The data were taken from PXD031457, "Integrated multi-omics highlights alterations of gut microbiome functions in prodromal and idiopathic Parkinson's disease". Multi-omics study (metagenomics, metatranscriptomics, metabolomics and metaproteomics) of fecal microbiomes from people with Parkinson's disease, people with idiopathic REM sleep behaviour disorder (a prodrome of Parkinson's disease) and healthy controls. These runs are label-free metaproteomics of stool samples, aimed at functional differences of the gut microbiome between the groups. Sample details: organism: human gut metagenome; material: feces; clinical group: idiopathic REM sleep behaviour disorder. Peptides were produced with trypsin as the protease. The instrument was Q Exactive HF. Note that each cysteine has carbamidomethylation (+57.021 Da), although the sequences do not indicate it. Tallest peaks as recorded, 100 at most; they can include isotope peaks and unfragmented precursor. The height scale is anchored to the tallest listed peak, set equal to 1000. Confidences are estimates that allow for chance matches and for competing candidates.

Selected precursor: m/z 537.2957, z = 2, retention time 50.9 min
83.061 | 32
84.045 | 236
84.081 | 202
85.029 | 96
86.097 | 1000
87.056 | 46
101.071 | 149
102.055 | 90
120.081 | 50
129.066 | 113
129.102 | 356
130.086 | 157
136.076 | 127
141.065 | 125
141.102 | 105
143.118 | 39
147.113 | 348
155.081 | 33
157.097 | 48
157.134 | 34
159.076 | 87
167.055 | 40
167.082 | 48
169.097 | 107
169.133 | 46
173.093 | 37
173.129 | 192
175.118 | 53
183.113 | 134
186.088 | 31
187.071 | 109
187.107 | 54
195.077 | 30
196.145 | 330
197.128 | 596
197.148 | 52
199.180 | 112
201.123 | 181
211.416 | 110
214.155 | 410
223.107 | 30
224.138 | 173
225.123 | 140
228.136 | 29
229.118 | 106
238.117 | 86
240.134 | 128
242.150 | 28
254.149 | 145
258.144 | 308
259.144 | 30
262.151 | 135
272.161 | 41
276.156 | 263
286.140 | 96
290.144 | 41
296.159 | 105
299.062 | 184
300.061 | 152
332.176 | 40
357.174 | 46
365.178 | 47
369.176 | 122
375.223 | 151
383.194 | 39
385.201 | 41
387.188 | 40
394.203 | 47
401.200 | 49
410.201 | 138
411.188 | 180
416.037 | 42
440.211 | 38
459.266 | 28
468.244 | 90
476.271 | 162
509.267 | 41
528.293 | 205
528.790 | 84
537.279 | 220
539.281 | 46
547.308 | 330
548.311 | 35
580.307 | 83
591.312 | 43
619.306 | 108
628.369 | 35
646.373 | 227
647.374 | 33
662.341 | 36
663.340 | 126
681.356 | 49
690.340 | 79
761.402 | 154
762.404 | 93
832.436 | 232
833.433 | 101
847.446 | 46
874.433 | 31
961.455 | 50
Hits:
1) QLADVATVEK | very high, 99%
Modified residues: none
Chemical formula: C46H80N12O17
Calculated monoisotopic mass: 1072.5764 Da
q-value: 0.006
Observed mass: 1072.577 Da
Assignments: 84.045 imm. E-H2O, 84.081 imm. K-NH3, 86.097 imm. L/I, 101.071 a1, 102.055 imm. E, 129.102 y1-H2O, 130.086 y1-NH3, 147.113 y1, 155.081 internal-AT-H2O, 159.076 internal-AD-CO, 173.093 internal-AT, 173.129 internal-TV-CO, 183.113 internal-TV-H2O, 187.071 internal-AD, 201.123 internal-TV, 214.155 a2, 224.138 b2-H2O, 225.123 b2-NH3, 229.118 internal-VE, 242.150 b2, 254.149 internal-VAT-H2O, 258.144 y2-H2O, 272.161 internal-VAT, 276.156 y2, 286.140 internal-ADV, 296.159 b3-NH3, 357.174 internal-ADVA, 375.223 y3, 387.188 internal-DVAT, 401.200 internal-ATVE, 410.201 b4-H2O, 411.188 b4-NH3, 476.271 y4, 509.267 b5-H2O, 528.293 prec-H2O(2+), 528.790 prec-H2O(2+)+i, 547.308 y5, 548.311 y5+i, 580.307 b6-H2O, 628.369 y6-H2O, 646.373 y6, 647.374 y6+i, 681.356 b7-H2O, 761.402 y7, 762.404 y7+i, 832.436 y8, 833.433 y8+i